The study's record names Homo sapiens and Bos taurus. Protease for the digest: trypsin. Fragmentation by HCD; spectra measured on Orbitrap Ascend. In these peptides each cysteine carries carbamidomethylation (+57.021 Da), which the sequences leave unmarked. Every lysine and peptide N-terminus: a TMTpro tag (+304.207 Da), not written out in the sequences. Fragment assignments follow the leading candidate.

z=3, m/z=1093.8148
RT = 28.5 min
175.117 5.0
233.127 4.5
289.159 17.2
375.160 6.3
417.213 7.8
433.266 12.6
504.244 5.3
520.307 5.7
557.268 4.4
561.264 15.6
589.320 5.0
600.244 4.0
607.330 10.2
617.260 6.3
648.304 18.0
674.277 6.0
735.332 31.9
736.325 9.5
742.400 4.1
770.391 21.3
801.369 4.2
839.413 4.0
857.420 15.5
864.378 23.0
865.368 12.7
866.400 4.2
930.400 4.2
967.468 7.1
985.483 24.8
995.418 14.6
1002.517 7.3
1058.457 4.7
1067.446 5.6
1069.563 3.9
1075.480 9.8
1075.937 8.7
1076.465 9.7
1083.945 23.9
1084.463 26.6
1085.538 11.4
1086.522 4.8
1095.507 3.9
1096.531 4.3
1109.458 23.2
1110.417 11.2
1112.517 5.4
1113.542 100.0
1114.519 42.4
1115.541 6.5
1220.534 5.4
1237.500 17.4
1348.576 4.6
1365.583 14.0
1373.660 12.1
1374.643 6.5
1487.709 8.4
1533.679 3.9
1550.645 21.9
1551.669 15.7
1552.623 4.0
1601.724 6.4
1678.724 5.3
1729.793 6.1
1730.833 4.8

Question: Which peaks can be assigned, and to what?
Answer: y1 = 175.117, y3 = 289.159, int(PYN) = 375.160, y4 = 417.213, b1 = 433.266, y5 = 504.244, b2 = 520.307, y6 = 561.264, b3-H2O = 589.320, b3 = 607.330, int(PYNNQ) = 617.260, y7 = 648.304, y13-H2O 2+ = 674.277, y8 = 735.332, a4 = 742.400, b4 = 770.391, b5-H2O = 839.413, b5 = 857.420, y9 = 864.378, b6-H2O = 967.468, b6 = 985.483, y10 = 995.418, y20 2+ = 1083.945, a7 = 1085.538, b7-H2O = 1095.507, b7-NH3 = 1096.531, y11 = 1109.458, b7 = 1113.542, y12 = 1237.500, y13-NH3 = 1348.576, y13 = 1365.583, b9 = 1373.660, b10 = 1487.709, y15 = 1550.645, b11 = 1601.724, y16 = 1678.724, b12 = 1729.793

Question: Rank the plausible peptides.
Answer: QSSYSQQPYNNQGQQQNMESSGSQGGR, very strong

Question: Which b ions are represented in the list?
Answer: b1, b2, b3, b4, b5, b6, b7, b9, b10, b11 and b12.

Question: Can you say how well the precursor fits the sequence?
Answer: That is an error of -10.4 ppm, since the calculated m/z is 1093.8262.

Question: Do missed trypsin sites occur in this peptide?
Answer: Missed cleavages: none.

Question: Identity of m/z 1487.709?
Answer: The ion at m/z 1487.709 is b10, corresponding to the first 10 residues (QSSYSQQPYN), charge 1+.